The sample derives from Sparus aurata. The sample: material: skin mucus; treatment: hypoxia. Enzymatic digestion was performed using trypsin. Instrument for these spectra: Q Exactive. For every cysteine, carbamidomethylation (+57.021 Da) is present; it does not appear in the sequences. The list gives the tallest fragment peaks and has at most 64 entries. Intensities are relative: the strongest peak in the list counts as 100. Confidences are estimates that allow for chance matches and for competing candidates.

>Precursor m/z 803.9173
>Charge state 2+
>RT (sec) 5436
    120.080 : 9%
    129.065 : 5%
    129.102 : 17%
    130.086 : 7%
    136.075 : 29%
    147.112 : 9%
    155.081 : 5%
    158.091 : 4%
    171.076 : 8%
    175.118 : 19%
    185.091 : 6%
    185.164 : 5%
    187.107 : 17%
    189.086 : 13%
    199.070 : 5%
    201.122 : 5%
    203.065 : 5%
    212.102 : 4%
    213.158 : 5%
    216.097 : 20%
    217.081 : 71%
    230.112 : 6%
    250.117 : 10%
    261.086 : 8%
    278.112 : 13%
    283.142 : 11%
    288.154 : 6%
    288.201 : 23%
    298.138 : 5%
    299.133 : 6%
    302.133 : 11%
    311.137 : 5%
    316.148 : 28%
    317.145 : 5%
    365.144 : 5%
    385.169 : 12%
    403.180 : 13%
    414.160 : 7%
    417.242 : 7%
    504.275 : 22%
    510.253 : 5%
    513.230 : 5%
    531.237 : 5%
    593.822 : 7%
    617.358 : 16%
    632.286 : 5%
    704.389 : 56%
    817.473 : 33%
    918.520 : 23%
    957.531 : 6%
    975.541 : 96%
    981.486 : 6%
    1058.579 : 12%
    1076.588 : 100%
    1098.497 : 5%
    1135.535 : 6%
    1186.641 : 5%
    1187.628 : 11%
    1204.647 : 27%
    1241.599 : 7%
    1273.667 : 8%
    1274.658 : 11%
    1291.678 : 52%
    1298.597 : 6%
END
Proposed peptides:
- TDVSQTGTLSLSELR 99%
Molecular formula: C66H115N19O27
Theoretical neutral mass: 1605.8210 Da
Cleavages seen: 13 of 14
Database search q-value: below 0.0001
Protein's organism: Sparus aurata
Precursor neutral mass: 1605.820 Da
Order not fixed by the main ion series: T1-D2
Marked peaks:
| m/z | ion |
|---|---|
| 1076.59 | y10 |
| 975.54 | y9 |
| 217.08 | b2 |
| 704.39 | y6 |
| 1291.68 | y12 |
| 817.47 | y7 |
| 316.15 | b3 |
| 1204.65 | y11 |
| 288.20 | y2 |
| 918.52 | y8 |
| 504.28 | y4 |
| 216.10 | internal SQ |
| 175.12 | y1 |
| 187.11 | internal VS |
| 617.36 | y5 |
| 189.09 | a2 |
| 403.18 | b4 |
| 385.17 | b4-H2O |
| 1058.58 | y10-H2O |
| 302.13 | internal DVS |
| 1187.63 | y11-NH3 |
| 1274.66 | y12-NH3 |
| 1273.67 | y12-H2O |
| 417.24 | y3 |
| 593.82 | y11-H2O(2+) |
| 288.15 | a3 |
| 230.11 | internal QT |
| 957.53 | y9-H2O |
| 299.13 | internal SQT-H2O |
| 632.29 | b6 |
| 513.23 | b5-H2O |
| 1186.64 | y11-H2O |
| 201.12 | internal LS |
| 317.15 | internal SQT |
| 199.07 | b2-H2O |
| 298.14 | b3-H2O |
| 531.24 | b5 |
| 212.10 | internal QT-H2O |
| 158.09 | y1-NH3 |